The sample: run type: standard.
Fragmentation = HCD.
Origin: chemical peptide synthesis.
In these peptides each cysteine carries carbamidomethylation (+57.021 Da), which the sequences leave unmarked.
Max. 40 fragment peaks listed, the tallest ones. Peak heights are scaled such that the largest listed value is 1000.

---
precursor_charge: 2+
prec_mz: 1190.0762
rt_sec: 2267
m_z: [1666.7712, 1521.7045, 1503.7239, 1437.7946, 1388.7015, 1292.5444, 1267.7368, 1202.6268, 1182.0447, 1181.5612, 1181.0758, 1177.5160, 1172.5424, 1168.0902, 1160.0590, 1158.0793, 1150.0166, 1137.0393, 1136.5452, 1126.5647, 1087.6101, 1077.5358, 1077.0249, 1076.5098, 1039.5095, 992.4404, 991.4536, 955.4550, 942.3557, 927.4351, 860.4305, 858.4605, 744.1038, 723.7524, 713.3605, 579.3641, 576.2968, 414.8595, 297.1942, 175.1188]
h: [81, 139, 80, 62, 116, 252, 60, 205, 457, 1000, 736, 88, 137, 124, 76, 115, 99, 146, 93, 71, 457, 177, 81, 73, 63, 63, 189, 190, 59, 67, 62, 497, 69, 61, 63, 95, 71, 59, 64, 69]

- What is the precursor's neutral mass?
  From (m/z − 1.00728) × 2 we get 2378.138 Da.

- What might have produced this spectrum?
  LNIEGWYDADDTKPGKSWAGR (prob. 99%)

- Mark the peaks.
  y1 at 175.1188 | y5 at 576.2968 | y8 at 858.4605 | y10 at 1087.6101 | y11 at 1202.6268 | y13 at 1388.7015 | y14 at 1503.7239 | y15 at 1666.7712 | y17^2+ at 955.4550 | y19^2+ at 1076.5098 | b6 at 713.3605 | b8 at 991.4536 | b10 at 1177.5160 | b11 at 1292.5444 | b13 at 1521.7045 | prec-H2O^2+ at 1181.0758 | prec-NH3^2+ at 1181.5612

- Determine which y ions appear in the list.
  y1, y5, y8, y10, y11, y13, y14, y15, y17 and y19.

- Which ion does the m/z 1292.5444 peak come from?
  Assignment for m/z 1292.5444: b11, i.e. the first 11 residues (LNIEGWYDADD), charge 1+.